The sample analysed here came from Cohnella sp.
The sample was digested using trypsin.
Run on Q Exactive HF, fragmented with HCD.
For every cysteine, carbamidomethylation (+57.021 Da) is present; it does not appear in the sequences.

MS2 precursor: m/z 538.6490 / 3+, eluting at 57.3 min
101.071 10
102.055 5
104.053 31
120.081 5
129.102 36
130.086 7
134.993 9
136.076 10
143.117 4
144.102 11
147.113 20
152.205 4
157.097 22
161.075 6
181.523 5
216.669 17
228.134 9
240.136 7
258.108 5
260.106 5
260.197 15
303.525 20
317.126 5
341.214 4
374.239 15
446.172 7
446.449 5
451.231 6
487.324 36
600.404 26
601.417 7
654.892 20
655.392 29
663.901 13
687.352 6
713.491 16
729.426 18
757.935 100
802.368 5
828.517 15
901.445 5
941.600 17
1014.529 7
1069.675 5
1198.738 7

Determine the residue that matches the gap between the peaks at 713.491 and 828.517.
The two peaks differ by 115.026; this matches aspartate (D), residue mass 115.027.

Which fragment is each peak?
y13 2+ (757.935), y4 (487.324), a2 (129.102), Imm-M (104.053), y11-NH3 2+ (655.392), y5 (600.404), b2 (157.097), y11-H2O 2+ (654.892), y1 (147.113), y12 2+ (729.426), y8 (941.600), y6 (713.491), y3 (374.239), y7 (828.517), y2 (260.197), y11 2+ (663.901), Imm-Q (101.071), int. LN (228.134), int. GMQE (446.172), b9 (1014.529), y1-NH3 (130.086), y10 (1198.738), b8 2+ (451.231), int. MQ (260.106), int. GMQ (317.126), Imm-E (102.055), b8 (901.445), int. QE (258.108)

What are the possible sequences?
#1 VGMQEKLDLILNLK: 99%

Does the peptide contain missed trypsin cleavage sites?
Yes, 1: after K6.

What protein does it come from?
ABC transporter substrate-binding protein (KB449_26775, A0ABT6TNZ4, Cohnella hashimotonis), residues 319 to 332.

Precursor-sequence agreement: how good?
The calculated value is m/z 538.6480, and the resulting error is +1.8 ppm.

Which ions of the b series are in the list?
b2, b8 and b9.